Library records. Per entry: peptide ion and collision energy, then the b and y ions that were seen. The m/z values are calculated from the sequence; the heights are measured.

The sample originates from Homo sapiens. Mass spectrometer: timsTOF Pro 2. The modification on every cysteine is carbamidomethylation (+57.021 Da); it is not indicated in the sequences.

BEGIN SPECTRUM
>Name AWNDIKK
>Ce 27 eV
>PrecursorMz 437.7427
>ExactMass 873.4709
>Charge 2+
# m/z|rel_int|label
258.124|12|b2
275.208|77|y2
388.292|49|y3
487.194|46|b4
503.319|87|y4
617.362|100|y5
728.373|11|b6
803.441|46|y6
END SPECTRUM

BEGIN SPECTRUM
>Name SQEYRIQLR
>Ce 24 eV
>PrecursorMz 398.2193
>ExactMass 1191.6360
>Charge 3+
# m/z|rel_int|label
288.203|11|y2
343.227|22|y5 2+
416.262|18|y3
424.759|100|y6 2+
489.280|55|y7 2+
529.346|12|y4
553.309|12|y8 2+
END SPECTRUM

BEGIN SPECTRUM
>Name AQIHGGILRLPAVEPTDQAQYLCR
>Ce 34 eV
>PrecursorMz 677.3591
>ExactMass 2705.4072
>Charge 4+
# m/z|rel_int|label
200.103|23|b2
313.187|12|b3
335.150|100|y2
448.234|10|y3
507.267|26|b5
564.289|50|b6
578.851|10|b11 2+
611.297|31|y4
614.370|43|b12 2+
663.904|89|b13 2+
677.373|27|b7
728.425|100|b14 2+
739.356|29|y5
740.348|29|y12 2+
810.393|31|y6
824.393|39|y14 2+
827.475|25|b16 2+
884.989|23|b17 2+
938.451|10|y7
984.537|64|b19 2+
1053.478|25|y8
1059.642|10|b10
1455.843|11|b14
END SPECTRUM

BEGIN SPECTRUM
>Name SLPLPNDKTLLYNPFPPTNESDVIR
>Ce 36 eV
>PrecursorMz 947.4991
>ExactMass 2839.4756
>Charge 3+
# m/z|rel_int|label
298.176|9|b3
387.271|8|y3
411.260|10|b4
416.712|11|y7 2+
502.298|4|y4
508.313|4|b5
540.308|20|b10 2+
564.288|100|y10 2+
596.850|9|b11 2+
637.822|9|y11 2+
678.382|20|b12 2+
686.349|5|y12 2+
718.373|18|y6
735.404|12|b13 2+
737.383|4|b7
743.370|10|y13 2+
783.930|18|b14 2+
824.902|5|y14 2+
857.464|25|b15 2+
881.444|34|y15 2+
905.991|9|b16 2+
1030.516|24|y9
1079.609|22|b10
1127.569|27|y10
1192.694|4|b11
1215.619|17|y21 2+
1274.638|12|y11
1320.687|5|y23 2+
1355.757|8|b12
1371.690|18|y12
1469.800|10|b13
1485.733|5|y13
END SPECTRUM

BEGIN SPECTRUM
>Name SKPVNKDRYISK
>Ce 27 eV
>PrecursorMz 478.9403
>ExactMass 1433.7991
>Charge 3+
# m/z|rel_int|label
216.134|53|b2
455.261|32|y7 2+
510.292|20|y4
512.283|47|y8 2+
561.817|65|y9 2+
601.338|100|b10 2+
610.343|39|y10 2+
666.393|23|y5
781.420|10|y6
909.515|52|y7
1023.558|37|y8
1122.627|19|y9
END SPECTRUM